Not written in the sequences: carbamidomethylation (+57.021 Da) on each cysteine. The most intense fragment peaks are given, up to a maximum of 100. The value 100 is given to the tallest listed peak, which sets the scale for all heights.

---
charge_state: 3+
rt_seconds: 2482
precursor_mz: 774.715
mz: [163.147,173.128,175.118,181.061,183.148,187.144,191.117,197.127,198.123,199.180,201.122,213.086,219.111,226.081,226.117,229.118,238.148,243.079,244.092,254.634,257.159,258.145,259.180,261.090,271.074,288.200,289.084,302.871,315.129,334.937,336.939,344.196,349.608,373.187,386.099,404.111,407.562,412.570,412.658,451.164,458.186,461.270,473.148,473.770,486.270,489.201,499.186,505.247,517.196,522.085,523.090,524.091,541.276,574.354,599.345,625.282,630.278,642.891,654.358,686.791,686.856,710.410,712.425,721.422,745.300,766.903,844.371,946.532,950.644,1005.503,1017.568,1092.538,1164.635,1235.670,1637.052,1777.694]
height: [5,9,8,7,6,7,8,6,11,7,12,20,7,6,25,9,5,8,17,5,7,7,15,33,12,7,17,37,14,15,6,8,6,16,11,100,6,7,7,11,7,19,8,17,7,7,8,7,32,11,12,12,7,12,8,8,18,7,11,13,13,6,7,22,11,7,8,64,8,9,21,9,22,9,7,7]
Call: (+26.02)-DM(+15.99)DLIDVNEAFAPQFLSVQK [0.90]
Theoretical neutral mass: 2321.1249 Da
Cleavages seen: 13 of 19
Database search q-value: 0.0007
Observed mass: 2321.123 Da
Order not shown by the fragments: D1-M2, N8-E9, P13-Q14, S17-K20
Identified fragments:
173.128 internal LS-CO
191.117 internal AF-CO
198.123 internal PQ-CO
201.122 internal LS
219.111 internal AF
226.081 internal NE-H2O
226.117 internal PQ
229.118 internal DL
244.092 internal NE
257.159 y2-H2O
258.145 y2-NH3
261.090 a2
271.074 b2-H2O
289.084 b2
315.129 internal NEA
373.187 internal PQF
386.099 b3-H2O
404.111 b3
458.186 internal DVNE
461.270 y4
473.770 y8++
486.270 internal PQFL
489.201 a4
499.186 b4-H2O
517.196 b4
574.354 y5
630.278 b5
721.422 y6
745.300 b6
844.371 b7
946.532 y8
1017.568 y9
1164.635 y10
1235.670 y11

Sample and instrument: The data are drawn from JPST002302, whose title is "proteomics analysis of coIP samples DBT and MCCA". Sample: Mus musculus. Recorded for this sample: treatment: anti-MCCA antibody pull-down. The protein sample was treated with trypsin for digestion. Spectra were recorded on Q Exactive using HCD fragmentation.